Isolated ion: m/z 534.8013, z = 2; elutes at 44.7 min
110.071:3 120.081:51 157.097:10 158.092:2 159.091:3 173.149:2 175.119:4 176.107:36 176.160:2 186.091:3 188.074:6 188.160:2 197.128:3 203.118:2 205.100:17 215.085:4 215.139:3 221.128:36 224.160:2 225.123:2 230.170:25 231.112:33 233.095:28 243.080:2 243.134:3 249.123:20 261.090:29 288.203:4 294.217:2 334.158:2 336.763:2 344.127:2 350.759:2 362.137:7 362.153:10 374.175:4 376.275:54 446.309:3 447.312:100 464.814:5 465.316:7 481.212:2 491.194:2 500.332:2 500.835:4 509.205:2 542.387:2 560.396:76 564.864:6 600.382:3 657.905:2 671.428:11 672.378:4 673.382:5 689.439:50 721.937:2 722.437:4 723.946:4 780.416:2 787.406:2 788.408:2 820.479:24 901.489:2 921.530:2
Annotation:
- y1 +K[TMT6plex], 376.275
- y2 +A, 447.312
- y3 +L, 560.396
- y4 +E, 689.439
- y5 +M, 820.479
- y6 +T, 921.530
- b2 +FT, 249.123
- b4 +ME, 509.205
- y3-18, 542.387
- y4-18, 671.428
- b2-18, 231.112
- b3-18, 362.153
- b4-18, 491.194
- a2, 221.128
- a4, 481.212
- int TM-28, 205.100
- int TM-18, 215.085
- int EL-28, 215.139
- int EL-18, 225.123
- int TM, 233.095
- int ME-18, 243.080
- int EL, 243.134
- int ME, 261.090
- int TME-18, 344.127
- int TME, 362.137
- int MEL, 374.175
- imm F, 120.081
- intact tag, 230.170
Proposed peptide: FTMELAK[TMT6plex], confident
PTMs: a TMT 6/10/11-plex tag on K7; Precursor mass error: -0.7 ppm; Backbone bonds with an ion: 6 of 6; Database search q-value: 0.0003; Source protein: Glutamate dehydrogenase 1, mitochondrial (Glud1, P26443); Organism: Mus musculus

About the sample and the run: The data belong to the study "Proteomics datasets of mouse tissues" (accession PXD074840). Species of origin: Mus musculus. Recorded for this sample: strain: C57BL/6N; sex: male and female mixed in TMT set. The proteins had been digested by trypsin. Fragmentation: HCD; instrument: Orbitrap Exploris 240.